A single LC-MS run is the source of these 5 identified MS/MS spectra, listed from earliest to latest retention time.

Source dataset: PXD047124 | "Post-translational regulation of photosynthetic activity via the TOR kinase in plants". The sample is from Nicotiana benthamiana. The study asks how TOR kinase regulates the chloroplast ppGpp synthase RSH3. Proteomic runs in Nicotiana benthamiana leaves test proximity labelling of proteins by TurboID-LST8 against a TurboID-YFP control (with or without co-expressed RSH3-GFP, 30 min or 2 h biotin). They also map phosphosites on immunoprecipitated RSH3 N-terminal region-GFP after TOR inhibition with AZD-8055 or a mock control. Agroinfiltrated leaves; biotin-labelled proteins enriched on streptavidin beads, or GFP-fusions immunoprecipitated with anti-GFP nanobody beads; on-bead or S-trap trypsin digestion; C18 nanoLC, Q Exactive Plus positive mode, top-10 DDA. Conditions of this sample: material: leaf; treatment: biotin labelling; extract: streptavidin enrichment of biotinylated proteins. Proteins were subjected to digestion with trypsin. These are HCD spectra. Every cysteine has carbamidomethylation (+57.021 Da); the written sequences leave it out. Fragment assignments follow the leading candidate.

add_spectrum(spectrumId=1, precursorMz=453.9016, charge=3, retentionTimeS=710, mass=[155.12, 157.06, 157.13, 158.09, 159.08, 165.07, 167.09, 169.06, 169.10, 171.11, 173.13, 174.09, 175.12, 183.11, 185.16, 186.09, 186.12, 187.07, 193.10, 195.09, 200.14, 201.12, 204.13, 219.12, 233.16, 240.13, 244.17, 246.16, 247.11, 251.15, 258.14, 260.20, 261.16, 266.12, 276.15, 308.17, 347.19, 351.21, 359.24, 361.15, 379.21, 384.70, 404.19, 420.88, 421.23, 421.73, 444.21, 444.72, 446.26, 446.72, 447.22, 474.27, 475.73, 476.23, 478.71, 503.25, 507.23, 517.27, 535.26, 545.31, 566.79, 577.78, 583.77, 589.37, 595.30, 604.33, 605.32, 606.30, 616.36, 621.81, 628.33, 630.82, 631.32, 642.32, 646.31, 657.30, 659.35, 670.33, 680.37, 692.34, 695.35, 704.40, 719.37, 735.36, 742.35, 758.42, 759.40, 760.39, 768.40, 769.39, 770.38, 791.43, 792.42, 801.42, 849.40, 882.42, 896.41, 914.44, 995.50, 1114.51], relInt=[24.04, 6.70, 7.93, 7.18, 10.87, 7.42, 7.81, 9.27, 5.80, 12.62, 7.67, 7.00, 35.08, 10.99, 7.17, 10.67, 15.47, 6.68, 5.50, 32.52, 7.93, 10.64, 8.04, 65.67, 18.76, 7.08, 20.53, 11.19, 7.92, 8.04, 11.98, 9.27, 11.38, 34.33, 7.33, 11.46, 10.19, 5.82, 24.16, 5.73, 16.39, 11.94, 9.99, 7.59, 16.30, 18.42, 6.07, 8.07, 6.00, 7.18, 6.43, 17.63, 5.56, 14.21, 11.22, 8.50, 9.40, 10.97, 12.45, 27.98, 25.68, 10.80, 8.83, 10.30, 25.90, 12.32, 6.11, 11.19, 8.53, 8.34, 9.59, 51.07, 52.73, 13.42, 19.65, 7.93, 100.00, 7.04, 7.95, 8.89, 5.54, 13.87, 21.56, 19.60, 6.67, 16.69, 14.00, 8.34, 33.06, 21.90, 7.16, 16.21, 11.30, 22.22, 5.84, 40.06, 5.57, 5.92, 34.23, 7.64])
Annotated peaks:
| m/z | ion |
|---|---|
| 631.32 | y11²⁺+i |
| 630.82 | y11²⁺ |
| 882.42 | y7 |
| 995.50 | y8 |
| 595.30 | y10²⁺ |
| 566.79 | y9²⁺ |
| 719.37 | y6 |
| 476.23 | y4 |
| 171.11 | b2 |
| 604.33 | y5 |
| 258.14 | y2-H2O |
| 347.19 | y3 |
| 621.81 | y11-H2O²⁺ |
| 200.14 | a3 |
| 420.88 | y11³⁺ |
| 276.15 | y2 |
Best hit: VAGHLYDKEAEK
Confidence in the match: very strong
Elemental formula: C60H94N16O20 | Residues the ladder does not order: E11-K12

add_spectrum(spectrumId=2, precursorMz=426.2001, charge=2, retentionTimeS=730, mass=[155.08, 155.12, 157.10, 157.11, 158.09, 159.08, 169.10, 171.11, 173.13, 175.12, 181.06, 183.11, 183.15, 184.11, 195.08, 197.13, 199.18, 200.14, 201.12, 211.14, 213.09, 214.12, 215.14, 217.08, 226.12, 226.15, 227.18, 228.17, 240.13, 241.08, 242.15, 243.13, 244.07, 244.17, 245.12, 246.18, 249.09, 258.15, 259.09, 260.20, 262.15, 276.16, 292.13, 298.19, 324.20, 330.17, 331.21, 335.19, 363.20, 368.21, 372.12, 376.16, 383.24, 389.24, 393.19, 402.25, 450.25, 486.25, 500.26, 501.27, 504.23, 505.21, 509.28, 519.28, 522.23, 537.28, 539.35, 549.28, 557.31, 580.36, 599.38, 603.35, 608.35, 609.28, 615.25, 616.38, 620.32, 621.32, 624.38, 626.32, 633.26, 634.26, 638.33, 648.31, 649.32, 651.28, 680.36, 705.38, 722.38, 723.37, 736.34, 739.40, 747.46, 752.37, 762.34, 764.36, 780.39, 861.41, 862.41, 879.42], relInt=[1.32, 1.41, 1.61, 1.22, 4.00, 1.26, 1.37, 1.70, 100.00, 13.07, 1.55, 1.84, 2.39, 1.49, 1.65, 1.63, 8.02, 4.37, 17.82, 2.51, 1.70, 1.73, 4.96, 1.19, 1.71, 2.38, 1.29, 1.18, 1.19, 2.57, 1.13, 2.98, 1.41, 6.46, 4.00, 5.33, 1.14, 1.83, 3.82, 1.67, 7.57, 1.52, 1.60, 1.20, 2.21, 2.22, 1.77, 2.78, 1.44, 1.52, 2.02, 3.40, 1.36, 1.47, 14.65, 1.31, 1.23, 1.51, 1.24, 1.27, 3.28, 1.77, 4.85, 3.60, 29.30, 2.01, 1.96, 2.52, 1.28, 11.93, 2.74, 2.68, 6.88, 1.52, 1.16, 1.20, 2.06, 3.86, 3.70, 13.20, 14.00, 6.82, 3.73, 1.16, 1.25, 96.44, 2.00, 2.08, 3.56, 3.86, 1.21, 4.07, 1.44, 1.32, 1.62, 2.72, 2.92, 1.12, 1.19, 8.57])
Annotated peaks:
| m/z | ion |
|---|---|
| 173.13 | a2 |
| 651.28 | y5 |
| 522.23 | y4 |
| 201.12 | b2 |
| 393.19 | y3 |
| 633.26 | y5-H2O |
| 175.12 | y1 |
| 262.15 | y2 |
| 215.14 | LE-CO internal |
| 245.12 | y2-NH3 |
| 158.09 | y1-NH3 |
| 259.09 | EE internal |
| 376.16 | y3-NH3 |
| 504.23 | y4-H2O |
| 243.13 | LE internal |
| 764.36 | y6 |
| 241.08 | EE-H2O internal |
| 330.17 | b3 |
| 183.11 | b2-H2O |
| 157.11 | y1-H2O |
Best hit: SLEEMSR
Confidence in the match: very strong
Elemental formula: C33H58N10O14S | Residues the ladder does not order: none

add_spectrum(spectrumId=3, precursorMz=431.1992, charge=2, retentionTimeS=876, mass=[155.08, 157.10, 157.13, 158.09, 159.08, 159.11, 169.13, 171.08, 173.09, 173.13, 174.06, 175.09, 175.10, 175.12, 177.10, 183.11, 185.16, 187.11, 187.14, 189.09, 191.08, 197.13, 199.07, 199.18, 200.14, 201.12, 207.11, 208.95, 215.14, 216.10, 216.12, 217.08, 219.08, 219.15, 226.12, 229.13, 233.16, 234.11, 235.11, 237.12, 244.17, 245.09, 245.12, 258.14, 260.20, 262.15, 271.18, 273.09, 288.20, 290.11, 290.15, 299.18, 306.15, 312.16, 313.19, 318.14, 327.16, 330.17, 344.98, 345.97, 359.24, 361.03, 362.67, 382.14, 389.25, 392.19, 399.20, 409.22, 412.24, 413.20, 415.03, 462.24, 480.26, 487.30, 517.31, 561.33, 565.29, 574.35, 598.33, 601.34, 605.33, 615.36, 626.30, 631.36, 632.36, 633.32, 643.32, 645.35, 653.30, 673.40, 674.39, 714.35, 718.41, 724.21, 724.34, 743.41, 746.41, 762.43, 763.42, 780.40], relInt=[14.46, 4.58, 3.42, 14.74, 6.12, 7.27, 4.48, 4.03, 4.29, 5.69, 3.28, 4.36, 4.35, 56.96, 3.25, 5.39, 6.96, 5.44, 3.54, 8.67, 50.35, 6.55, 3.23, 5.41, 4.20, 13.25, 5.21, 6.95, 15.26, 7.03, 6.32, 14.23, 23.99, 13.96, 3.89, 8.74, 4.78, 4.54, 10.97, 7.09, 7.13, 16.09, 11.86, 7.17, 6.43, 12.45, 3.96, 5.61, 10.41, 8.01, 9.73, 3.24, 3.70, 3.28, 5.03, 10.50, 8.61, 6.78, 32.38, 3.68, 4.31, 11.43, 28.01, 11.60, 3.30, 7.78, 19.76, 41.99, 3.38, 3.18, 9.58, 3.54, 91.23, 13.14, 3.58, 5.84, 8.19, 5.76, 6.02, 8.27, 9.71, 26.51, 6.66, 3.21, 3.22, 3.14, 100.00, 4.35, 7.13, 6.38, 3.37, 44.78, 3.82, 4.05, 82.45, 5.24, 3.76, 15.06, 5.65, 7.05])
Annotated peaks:
| m/z | ion |
|---|---|
| 643.32 | y5 |
| 480.26 | y4 |
| 175.12 | y1 |
| 191.08 | a2 |
| 714.35 | y6 |
| 409.22 | y3 |
| 219.08 | b2 |
| 399.20 | precursor-CH4SO²⁺ |
| 158.09 | y1-NH3 |
| 155.08 | b2-CH4SO |
| 262.15 | y2 |
| 245.12 | y2-NH3 |
| 382.14 | b3 |
| 318.14 | b3-CH4SO |
| 392.19 | y3-NH3 |
| 626.30 | y5-NH3 |
| 306.15 | AYA internal |
| 462.24 | y4-H2O |
Best hit: M[+15.9949]AYAFSR
Confidence in the match: very strong
Elemental formula: C38H56N10O11S | Residues the ladder does not order: none
Probable co-eluting peptide: VFQQALR (2+), giving y2 288.20, y3 359.24, y4 487.30, y5 615.36, y6 762.43

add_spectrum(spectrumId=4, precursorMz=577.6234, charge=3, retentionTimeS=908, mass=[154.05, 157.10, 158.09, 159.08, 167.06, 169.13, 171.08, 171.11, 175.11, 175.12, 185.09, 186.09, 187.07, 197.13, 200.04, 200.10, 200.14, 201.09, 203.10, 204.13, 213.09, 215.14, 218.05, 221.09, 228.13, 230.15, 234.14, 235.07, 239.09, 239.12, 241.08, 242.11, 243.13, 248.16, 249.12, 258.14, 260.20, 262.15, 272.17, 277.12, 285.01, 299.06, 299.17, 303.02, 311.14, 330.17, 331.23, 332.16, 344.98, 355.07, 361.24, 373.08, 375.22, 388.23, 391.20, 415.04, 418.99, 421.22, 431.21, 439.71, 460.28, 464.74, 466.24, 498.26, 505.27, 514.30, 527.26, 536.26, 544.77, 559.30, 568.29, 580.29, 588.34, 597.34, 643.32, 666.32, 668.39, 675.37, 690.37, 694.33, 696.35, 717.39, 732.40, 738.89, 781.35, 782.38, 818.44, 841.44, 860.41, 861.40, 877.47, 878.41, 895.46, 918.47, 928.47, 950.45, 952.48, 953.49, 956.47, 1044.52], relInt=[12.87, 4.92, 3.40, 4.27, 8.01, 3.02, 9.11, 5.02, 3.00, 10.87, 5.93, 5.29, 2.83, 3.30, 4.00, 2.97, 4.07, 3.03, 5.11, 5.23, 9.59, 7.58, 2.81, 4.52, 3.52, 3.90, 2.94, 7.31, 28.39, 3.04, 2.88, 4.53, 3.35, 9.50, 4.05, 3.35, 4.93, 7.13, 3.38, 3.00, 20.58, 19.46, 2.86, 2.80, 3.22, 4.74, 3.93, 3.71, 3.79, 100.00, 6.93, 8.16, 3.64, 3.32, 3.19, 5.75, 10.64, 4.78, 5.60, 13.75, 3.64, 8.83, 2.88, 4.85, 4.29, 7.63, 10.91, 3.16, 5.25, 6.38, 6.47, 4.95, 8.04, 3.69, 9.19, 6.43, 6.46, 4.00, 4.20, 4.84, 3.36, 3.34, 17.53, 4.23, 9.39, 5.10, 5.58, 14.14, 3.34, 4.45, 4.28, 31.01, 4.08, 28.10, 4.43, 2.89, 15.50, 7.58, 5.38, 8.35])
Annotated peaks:
| m/z | ion |
|---|---|
| 878.41 | y8 |
| 439.71 | y8²⁺ |
| 175.12 | y1 |
| 781.35 | y7 |
| 171.11 | b2 |
| 580.29 | y5 |
| 498.26 | b5 |
| 694.33 | y6 |
| 597.34 | b6 |
| 158.09 | y1-NH3 |
| 860.41 | y8-H2O |
| 466.24 | y4 |
| 299.17 | b3 |
Best hit: AVQQAVANAPSNNGYAR
Confidence in the match: strong
Elemental formula: C72H115N25O25 | Residues the ladder does not order: A1-V2, Q4-A5, A7-A9, G14-A16

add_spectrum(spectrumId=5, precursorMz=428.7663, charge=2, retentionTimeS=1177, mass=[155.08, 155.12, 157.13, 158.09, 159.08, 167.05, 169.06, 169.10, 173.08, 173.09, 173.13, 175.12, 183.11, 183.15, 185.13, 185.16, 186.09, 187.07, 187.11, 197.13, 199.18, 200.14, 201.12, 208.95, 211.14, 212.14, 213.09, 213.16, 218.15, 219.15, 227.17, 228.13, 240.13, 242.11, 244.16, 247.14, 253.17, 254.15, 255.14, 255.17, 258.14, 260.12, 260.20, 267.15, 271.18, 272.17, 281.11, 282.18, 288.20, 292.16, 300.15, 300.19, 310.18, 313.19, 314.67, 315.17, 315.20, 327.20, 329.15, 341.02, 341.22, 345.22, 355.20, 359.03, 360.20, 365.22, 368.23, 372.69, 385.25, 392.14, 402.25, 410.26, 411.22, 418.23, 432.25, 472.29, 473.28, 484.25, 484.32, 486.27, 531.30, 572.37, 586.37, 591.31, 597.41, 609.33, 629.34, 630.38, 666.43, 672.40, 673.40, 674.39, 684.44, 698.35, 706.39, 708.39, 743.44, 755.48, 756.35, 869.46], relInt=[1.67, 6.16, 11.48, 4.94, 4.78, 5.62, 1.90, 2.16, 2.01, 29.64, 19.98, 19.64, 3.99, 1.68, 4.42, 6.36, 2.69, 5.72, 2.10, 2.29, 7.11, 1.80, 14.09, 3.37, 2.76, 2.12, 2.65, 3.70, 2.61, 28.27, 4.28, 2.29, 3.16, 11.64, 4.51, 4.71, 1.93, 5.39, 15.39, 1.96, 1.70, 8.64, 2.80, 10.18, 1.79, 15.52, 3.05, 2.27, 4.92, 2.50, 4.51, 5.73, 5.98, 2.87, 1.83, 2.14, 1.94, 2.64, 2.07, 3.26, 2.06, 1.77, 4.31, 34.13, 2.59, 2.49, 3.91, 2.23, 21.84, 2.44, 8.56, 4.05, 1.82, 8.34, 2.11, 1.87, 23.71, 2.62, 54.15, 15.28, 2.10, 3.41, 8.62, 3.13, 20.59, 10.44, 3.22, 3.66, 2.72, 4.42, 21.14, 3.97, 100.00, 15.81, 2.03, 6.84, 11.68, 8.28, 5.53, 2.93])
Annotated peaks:
| m/z | ion |
|---|---|
| 684.44 | y6 |
| 484.32 | y4 |
| 173.09 | b2 |
| 385.25 | y3 |
| 597.41 | y5 |
| 173.13 | SL-CO internal |
| 175.12 | y1 |
| 272.17 | y2 |
| 255.14 | y2-NH3 |
| 201.12 | SL internal |
| 242.11 | b3-H2O |
| 260.12 | b3 |
| 755.48 | y7 |
| 185.16 | LV-CO internal |
| 300.19 | SLV internal |
| 158.09 | y1-NH3 |
| 159.08 | AS internal |
| 355.20 | b4-H2O |
| 183.11 | SL-H2O internal |
| 368.23 | y3-NH3 |
| 213.16 | LV internal |
| 211.14 | LP internal |
| 666.43 | y6-H2O |
| 282.18 | SLV-H2O internal |
| 183.15 | LP-CO internal |
| 155.08 | b2-H2O |
Best hit: TASLVLPR
Confidence in the match: very strong
Elemental formula: C38H69N11O11 | Residues the ladder does not order: none